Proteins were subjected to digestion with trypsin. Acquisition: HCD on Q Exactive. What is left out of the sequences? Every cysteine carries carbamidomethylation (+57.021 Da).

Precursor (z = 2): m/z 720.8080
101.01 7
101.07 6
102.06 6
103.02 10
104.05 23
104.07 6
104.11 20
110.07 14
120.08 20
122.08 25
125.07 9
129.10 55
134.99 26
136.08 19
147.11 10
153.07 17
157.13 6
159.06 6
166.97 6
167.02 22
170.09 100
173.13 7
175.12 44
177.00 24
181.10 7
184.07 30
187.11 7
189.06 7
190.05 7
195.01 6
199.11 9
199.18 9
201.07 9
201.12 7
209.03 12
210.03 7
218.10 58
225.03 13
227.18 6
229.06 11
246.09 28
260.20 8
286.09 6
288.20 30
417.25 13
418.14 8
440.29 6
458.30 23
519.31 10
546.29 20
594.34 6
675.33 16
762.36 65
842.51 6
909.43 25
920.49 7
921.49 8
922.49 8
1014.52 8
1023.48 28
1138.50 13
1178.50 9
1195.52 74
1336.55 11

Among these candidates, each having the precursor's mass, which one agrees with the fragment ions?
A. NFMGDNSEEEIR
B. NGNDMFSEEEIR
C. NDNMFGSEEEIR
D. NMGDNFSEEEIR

Answer: D
b and y ions with a match: 6 for A, 7 for B, 6 for C and 12 for D.

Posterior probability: 0.99
Interpreted peaks:
102.06 imm(E)
104.05 imm(M)
120.08 imm(F)
175.12 y1
218.10 a2
229.06 b2-17
246.09 b2
286.09 b3-17
288.20 y2
417.25 y3
418.14 b4
546.29 y4
675.33 y5
762.36 y6
909.43 y7
1023.48 y8
1138.50 y9
1178.50 y10-17
1195.52 y10